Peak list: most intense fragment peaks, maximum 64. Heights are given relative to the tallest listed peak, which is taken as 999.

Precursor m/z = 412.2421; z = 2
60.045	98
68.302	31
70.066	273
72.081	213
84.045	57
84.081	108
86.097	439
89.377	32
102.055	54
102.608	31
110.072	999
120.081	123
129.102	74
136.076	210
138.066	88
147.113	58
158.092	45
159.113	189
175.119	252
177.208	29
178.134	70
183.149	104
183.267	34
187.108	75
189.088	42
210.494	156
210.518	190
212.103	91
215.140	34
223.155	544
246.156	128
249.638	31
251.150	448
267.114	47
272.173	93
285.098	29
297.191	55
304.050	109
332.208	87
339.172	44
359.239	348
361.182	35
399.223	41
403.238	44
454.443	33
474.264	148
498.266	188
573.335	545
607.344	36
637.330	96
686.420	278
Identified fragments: 72.081 (imm. V) | 86.097 (imm. L/I) | 110.072 (imm. H) | 158.092 (y1-NH3) | 175.119 (y1) | 223.155 (a2) | 251.150 (b2) | 332.208 (b3-H2O) | 359.239 (y3) | 399.223 (internal-LVDA) | 403.238 (precursor-H2O++) | 474.264 (y4) | 573.335 (y5) | 686.420 (y6)
What it could be:
- HLVDALR - firm
Modifications: none
Calculated monoisotopic mass: 822.4712 Da
Backbone bonds with an ion: 5 of 6
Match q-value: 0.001
From protein: MA3 domain-containing protein (TGME49_286750, A0A125YUI4)
Position in protein: 217-223
Protein's organism: Toxoplasma gondii
Precursor neutral mass: 822.470 Da
Order not fixed by the main ion series: A5-L6

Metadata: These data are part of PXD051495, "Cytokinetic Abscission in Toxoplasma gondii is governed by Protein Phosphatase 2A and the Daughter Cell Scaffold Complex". Source species: Toxoplasma gondii. Digestion was done with trypsin. The instrument was Q Exactive HF.